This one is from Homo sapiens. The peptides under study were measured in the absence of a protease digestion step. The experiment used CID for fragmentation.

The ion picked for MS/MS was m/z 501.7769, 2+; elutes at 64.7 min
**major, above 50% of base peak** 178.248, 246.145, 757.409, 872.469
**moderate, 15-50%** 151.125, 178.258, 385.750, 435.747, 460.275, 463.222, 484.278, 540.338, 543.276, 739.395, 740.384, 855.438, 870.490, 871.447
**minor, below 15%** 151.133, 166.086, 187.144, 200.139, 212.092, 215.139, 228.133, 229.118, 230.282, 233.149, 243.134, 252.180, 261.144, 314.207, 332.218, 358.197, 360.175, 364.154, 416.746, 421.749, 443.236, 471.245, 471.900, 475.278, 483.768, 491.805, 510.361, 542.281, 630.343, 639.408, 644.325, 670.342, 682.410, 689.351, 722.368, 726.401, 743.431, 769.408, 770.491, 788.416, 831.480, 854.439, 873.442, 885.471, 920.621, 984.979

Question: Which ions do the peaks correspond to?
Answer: 757.409 b7 | 246.145 y2 | 740.384 b7-17 | 871.447 b8 | 460.275 y4 | 739.395 b7-18 | 543.276 b5 | 229.118 y2-17 | 228.133 y2-18 | 644.325 b6 | 689.351 y6 | 215.139 b2 | 788.416 y7 | 187.144 a2 | 314.207 b3

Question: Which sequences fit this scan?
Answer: TLVDNTINL (99%)
Likely also present: ILNSTTIEI (2+, m/z 502.29): 261.144 y2 | 475.278 y4 | 630.343 b6 | 743.431 b7 | 872.469 b8